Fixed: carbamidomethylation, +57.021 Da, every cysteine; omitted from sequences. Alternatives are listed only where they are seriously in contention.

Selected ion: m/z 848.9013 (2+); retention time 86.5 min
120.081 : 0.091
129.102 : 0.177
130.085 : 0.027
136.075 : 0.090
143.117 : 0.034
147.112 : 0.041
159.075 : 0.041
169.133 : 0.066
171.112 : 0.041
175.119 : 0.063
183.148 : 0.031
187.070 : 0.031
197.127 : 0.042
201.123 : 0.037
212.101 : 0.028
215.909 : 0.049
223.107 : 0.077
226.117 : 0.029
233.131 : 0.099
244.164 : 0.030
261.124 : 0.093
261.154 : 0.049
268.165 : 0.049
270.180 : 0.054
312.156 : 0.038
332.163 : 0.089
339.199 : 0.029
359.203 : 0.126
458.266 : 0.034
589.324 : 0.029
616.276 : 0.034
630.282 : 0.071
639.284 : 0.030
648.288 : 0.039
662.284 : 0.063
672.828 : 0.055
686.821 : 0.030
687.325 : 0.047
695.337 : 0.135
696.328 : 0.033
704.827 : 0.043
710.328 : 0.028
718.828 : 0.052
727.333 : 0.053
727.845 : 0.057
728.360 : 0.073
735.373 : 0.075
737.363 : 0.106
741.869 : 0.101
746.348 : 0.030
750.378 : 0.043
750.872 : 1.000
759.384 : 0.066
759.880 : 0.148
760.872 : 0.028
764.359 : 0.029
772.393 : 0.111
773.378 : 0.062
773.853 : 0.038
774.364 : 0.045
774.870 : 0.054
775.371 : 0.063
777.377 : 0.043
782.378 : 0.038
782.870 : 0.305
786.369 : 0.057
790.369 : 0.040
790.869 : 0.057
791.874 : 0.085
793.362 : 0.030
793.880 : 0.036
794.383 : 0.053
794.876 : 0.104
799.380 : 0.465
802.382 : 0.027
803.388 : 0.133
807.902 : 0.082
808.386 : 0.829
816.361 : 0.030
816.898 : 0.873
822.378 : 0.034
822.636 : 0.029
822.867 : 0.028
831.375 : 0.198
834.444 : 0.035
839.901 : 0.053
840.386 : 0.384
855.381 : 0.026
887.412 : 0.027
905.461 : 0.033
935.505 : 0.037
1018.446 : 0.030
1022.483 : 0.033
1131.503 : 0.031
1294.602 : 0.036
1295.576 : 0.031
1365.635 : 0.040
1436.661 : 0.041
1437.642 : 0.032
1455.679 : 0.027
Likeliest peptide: M(ox)LAAYLYEVSQLKN and a calcium ion in place of two protons (+37.947 Da), position not fixed by the fragments [very low, 30%]
Precursor neutral mass: 1695.788 Da
Fragment ions:
* 136.075 = imm. Y
* 197.127 = b2-CH4SO
* 233.131 = a2
* 261.124 = b2
* 261.154 = y2
* 268.165 = b3-CH4SO
* 332.163 = b3
* 339.199 = b4-CH4SO
* 589.324 = y5
* 639.284 = y10-NH3++
* 710.328 = y12-NH3++
* 718.828 = y12++
* 773.853 = b13-H2O++
* 774.364 = b13-NH3++
* 774.870 = b13-NH3++ isotope
* 775.371 = y13++
* 782.870 = b13++
* 816.898 = precursor-CH4SO++
* 839.901 = precursor-H2O++
* 840.386 = precursor-NH3++
* 855.381 = y7
* 1018.446 = y8
* 1131.503 = b10-CH4SO
* 1294.602 = y10
* 1365.635 = y11
* 1436.661 = b12

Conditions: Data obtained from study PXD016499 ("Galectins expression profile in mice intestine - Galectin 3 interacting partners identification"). Organism(s): Mus musculus. The sample: strain: C57BL/6; material: jejunum enterocytes. The enzyme used for digestion was trypsin. Fragmentation: HCD.